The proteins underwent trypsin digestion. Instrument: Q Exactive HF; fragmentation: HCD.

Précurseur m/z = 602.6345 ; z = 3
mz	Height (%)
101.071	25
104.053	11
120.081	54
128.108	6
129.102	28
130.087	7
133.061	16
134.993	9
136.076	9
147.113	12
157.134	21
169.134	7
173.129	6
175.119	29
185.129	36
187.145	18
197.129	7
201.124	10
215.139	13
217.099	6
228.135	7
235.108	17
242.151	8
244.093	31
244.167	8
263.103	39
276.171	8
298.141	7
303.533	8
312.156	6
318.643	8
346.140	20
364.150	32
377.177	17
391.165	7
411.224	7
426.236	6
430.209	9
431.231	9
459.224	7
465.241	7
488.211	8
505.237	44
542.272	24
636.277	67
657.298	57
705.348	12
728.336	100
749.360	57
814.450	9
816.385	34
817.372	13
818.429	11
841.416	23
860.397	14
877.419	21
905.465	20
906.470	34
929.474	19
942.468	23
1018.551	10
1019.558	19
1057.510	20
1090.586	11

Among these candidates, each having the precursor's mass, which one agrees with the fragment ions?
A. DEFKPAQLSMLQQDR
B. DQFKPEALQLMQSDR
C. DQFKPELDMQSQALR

(B)
How many b and y ions does each candidate match? 5 for A, 12 for B and 4 for C.

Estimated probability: 0.99
Fragment ions: [(175.12, "y1"), (377.18, "y3"), (505.24, "y4"), (636.28, "y5"), (318.64, "y5++"), (749.36, "y6"), (877.42, "y7"), (244.09, "b2"), (391.17, "b3"), (816.39, "b7"), (929.47, "b8"), (465.24, "b8++"), (488.21, "y4-NH3"), (860.40, "y7-NH3"), (430.21, "y7-H2O++"), (157.13, "internal AL-CO"), (185.13, "internal AL"), (242.15, "internal LQ"), (276.17, "internal FK"), (298.14, "internal PEA"), (411.22, "internal PEAL"), (426.24, "internal KPEA"), (101.07, "imm Q"), (104.05, "imm M"), (120.08, "imm F")]